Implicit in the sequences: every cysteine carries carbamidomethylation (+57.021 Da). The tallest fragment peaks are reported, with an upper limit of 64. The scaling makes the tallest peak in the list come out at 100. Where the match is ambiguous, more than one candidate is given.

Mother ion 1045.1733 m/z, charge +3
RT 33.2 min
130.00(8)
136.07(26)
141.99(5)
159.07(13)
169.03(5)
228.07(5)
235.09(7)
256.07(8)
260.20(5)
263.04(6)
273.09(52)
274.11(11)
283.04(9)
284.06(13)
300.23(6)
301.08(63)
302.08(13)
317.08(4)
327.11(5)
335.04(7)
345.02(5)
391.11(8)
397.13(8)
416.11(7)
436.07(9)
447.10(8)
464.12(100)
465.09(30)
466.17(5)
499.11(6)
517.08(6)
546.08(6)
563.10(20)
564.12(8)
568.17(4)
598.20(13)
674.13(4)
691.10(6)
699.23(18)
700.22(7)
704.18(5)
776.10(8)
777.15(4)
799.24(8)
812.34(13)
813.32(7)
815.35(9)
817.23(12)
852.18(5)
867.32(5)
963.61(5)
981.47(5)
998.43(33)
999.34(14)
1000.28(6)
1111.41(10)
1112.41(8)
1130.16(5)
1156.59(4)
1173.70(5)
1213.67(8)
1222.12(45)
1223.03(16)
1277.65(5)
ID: NWYVQPSCATSGDGLSEGLIWLTSNHKL
Reliability: 99%
Mods: only the fixed ones
Elemental formula: C139H209N37O44S
Explained intensity: 73%
Bonds covered: 14 of 27
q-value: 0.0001
Source protein: ADP-ribosylation factor 6 (Arf6, P40946)
Location: 148-175
Peaks accounted for: 136.07 -> imm(Y) | 159.07 -> imm(W) | 256.07 -> y4++ | 260.20 -> y2 | 273.09 -> a2 | 283.04 -> b2-H2O | 284.06 -> b2-NH3 | 301.08 -> b2 | 397.13 -> y3 | 436.07 -> a3 | 447.10 -> b3-NH3 | 464.12 -> b3 | 465.09 -> b3 isotope | 546.08 -> b4-NH3 | 563.10 -> b4 | 564.12 -> b4 isotope | 598.20 -> y5 | 674.13 -> b5-NH3 | 691.10 -> b5 | 699.23 -> y6 | 700.22 -> y6 isotope | 812.34 -> y7 | 813.32 -> y7 isotope | 815.35 -> y23+++ | 981.47 -> y8-NH3 | 998.43 -> y8 | 999.34 -> y8 isotope | 1111.41 -> y9 | 1112.41 -> y9 isotope | 1130.16 -> y21++ | 1173.70 -> y22++ | 1222.12 -> y23++

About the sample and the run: Organisms in this study: Drosophila melanogaster and Homo sapiens. Experimental condition: strain: S2. Proteolysis: trypsin. Data were collected on Orbitrap Fusion. Expect fragment mass errors of up to 0.5 m/z.